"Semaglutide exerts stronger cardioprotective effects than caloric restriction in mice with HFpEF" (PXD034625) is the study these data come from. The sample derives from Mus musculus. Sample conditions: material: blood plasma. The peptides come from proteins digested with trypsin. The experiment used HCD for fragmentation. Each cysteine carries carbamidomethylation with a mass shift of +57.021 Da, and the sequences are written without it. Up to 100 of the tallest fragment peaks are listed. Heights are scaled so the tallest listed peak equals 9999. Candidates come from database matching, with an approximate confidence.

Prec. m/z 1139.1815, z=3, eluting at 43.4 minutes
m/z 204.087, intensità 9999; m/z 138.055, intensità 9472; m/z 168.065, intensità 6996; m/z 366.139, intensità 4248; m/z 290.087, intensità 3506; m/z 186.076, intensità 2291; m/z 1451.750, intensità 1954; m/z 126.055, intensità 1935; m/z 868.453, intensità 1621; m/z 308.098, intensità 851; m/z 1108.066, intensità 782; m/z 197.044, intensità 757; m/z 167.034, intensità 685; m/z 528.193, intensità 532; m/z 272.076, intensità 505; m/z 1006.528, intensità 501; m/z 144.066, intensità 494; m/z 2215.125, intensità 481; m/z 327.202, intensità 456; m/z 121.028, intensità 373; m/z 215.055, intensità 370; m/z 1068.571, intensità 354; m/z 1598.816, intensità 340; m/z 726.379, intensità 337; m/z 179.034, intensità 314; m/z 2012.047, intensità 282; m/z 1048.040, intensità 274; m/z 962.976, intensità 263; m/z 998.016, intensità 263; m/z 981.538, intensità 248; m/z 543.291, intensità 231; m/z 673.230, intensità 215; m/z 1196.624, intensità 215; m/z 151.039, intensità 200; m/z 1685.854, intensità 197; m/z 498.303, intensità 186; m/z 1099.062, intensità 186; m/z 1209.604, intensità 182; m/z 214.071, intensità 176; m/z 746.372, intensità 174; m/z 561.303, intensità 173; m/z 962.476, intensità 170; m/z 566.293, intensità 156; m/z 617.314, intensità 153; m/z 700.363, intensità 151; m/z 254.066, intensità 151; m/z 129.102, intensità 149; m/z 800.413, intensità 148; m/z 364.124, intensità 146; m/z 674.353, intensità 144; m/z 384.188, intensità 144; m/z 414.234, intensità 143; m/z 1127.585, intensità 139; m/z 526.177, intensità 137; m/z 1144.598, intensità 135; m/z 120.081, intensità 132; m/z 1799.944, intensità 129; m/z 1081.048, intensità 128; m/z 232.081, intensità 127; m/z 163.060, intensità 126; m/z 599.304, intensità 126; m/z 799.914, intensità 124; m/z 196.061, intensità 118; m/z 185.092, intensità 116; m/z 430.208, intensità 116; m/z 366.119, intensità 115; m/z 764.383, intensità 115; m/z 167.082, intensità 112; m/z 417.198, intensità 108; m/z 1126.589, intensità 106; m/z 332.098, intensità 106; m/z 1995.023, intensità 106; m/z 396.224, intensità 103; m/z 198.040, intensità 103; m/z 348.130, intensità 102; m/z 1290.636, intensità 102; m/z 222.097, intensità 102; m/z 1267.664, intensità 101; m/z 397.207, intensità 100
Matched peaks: 498.303 y4, 700.363 y6 +SD, 868.453 y8 +PA, 981.538 y9 +L, 1068.571 y10 +S, 1196.624 y11 +Q, 1267.664 y12 +A, 1451.750 y14 +PS, 726.379 y14^2+, 1598.816 y15 +F, 799.914 y15^2+, 1685.854 y16 +S, 327.202 b3 +VNL, 414.234 b4 +S, 561.303 b5 +F, 1144.598 b11, 129.102 y1-H2O, 396.224 b4-H2O, 397.207 b4-NH3, 543.291 b5-H2O, 1126.589 b11-H2O, 138.055 HexNAc fragment oxonium, 144.066 HexNAc fragment oxonium, 168.065 HexNAc-2H2O oxonium, 186.076 HexNAc-H2O oxonium, 204.087 HexNAc oxonium, 290.087 NeuGc-H2O oxonium, 308.098 NeuGc oxonium, 366.139 HexHexNAc oxonium, 528.193 Hex2HexNAc oxonium, 1006.528 Y0^2+, 1108.066 Y1^2+, 1209.604 Y2^2+, 1290.636 Y3^2+, 2012.047 Y0, 2215.125 Y1, 167.082 internal PS-H2O, 185.092 internal PS, 384.188 internal PSAQ, 120.081 F immonium, 800.413 y15^2+ iso1, 1127.585 b11-H2O iso1
Candidate: VN[Glycan:HexNAc3Hex3NeuGc1]LSFPSAQSLPASDTHLK as its M+1 isotope
Confidence: very likely
Chemical formula: C142H228N28O68
Calculated mass: 3413.5244 Da
Share of listed intensity explained: 84%
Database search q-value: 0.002
Taxon: Mus musculus
Observed mass: 3414.523 Da (M+1 peak)
Order not shown by the fragments: V1-L3, P6-S7, P12-A13, S14-D15, T16-K19